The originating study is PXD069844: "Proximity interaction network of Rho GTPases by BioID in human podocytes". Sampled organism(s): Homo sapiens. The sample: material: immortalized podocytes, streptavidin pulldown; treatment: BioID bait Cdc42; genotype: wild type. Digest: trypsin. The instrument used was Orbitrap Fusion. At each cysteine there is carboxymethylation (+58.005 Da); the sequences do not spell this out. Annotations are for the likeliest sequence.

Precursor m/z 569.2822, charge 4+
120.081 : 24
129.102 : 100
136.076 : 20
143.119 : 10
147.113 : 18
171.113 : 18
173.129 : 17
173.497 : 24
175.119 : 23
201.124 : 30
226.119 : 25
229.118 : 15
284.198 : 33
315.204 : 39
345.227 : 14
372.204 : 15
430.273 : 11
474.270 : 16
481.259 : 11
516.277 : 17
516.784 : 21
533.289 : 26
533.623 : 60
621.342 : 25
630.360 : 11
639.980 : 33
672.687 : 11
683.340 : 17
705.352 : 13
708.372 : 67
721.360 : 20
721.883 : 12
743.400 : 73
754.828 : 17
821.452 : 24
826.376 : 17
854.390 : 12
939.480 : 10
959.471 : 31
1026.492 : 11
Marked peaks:
y1: 175.119
y3: 345.227
y4: 474.270
y5: 621.342
y6: 708.372
y7: 821.452
y12++: 705.352
y14++: 854.390
y16++: 959.471
y16+++: 639.980
b2: 229.118
a2: 201.124
immonium F: 120.081
Candidate sequences: {"IDKPLCHSEDEKLSFEAVR": 0.99}
Modified residues: only the fixed ones
Chemical formula: C98H156N26O34S
Calculated mass: 2273.0998 Da
Precursor mass error: -0.0 ppm
Intensity explained: 33%
Bond coverage: 10 of 18
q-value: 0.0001
Protein: Stromal interaction molecule 1 (STIM1, Q13586)
Protein's organism: Homo sapiens